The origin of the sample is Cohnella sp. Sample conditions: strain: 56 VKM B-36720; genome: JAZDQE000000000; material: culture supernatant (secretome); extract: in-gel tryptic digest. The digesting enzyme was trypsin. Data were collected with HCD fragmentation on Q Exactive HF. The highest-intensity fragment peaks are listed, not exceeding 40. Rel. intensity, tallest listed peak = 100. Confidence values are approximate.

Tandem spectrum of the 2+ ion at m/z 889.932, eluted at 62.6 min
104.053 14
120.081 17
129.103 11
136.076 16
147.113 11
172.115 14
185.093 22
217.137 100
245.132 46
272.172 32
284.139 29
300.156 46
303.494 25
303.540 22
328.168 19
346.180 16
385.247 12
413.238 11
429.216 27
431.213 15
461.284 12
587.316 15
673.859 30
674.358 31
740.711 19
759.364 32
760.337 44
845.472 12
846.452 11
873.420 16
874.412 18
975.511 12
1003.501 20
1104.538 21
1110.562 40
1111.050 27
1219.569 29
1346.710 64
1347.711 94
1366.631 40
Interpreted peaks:
  272.17 y2 +PR
  587.32 y5 +SVE
  759.36 y7 +GD
  1104.54 y10 +TLM
  1219.57 y11 +D
  1366.63 y12 +F
  300.16 b3 +ADL
  413.24 b4 +I
  385.25 a4
  328.17 int. TLM-H2O
  346.18 int. TLM
  104.05 imm M
  120.08 imm F
Candidate peptides: {"ADLIFDTLMGDSVEPR": "90%"}
Calculated mass: 1777.8557 Da; Share of listed intensity explained: 28%; Cleavages seen: 7 of 15; Measured neutral mass: 1777.849 Da; Order not fixed by the main ion series: A1-L3, T7-M9, G10-D11, S12-E14, P15-R16